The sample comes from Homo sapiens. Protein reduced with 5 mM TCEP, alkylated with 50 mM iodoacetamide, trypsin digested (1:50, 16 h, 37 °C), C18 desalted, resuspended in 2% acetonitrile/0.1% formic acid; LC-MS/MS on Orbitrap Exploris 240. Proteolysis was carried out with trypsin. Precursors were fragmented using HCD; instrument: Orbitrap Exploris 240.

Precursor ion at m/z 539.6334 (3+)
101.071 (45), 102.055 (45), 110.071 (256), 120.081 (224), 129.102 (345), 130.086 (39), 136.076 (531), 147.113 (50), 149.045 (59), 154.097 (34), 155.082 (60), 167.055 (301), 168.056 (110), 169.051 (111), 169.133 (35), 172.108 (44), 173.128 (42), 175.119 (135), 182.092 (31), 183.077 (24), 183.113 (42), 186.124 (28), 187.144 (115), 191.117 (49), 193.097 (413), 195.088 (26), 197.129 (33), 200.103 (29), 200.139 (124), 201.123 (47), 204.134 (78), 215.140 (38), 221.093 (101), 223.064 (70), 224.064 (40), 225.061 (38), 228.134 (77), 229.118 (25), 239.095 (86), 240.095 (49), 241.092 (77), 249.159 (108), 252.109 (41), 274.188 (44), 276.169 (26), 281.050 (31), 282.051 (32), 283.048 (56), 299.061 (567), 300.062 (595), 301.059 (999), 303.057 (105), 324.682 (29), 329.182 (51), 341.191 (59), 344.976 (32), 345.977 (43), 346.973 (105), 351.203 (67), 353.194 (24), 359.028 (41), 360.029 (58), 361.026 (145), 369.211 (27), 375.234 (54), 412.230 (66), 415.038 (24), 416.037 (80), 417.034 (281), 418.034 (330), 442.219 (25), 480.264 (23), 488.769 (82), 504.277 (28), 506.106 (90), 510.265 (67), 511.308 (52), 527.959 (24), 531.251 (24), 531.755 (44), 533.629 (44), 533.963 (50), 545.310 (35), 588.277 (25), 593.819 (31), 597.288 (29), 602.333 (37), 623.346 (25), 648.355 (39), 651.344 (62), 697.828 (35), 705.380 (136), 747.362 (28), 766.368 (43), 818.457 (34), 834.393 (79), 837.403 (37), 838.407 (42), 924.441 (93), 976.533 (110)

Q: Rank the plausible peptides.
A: QATINIGTIGHVAHGK, 99%

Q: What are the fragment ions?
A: 101.071 is a1, 110.071 is Imm-H, 129.102 is y1-H2O, 130.086 is y1-NH3, 147.113 is y1, 172.108 is a2, 182.092 is b2-H2O, 183.077 is b2-NH3, 186.124 is y2-H2O, 200.103 is b2, 204.134 is y2, 324.682 is y6++, 341.191 is y3, 353.194 is y7++, 412.230 is y4, 480.264 is y10-NH3++, 488.769 is y10++, 510.265 is b5-H2O, 533.629 is p-H2O+++, 533.963 is p-NH3+++, 545.310 is y11++, 593.819 is y12-NH3++, 602.333 is y12++, 623.346 is b6-H2O, 648.355 is y6, 705.380 is y7, 818.457 is y8, 976.533 is y10

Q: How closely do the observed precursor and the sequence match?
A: theoretical_mz=539.6338; error=-0.7 ppm.

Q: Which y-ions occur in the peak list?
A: y1, y2, y3, y4, y6, y7, y8, y10, y11 and y12.

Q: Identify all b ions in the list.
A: b2.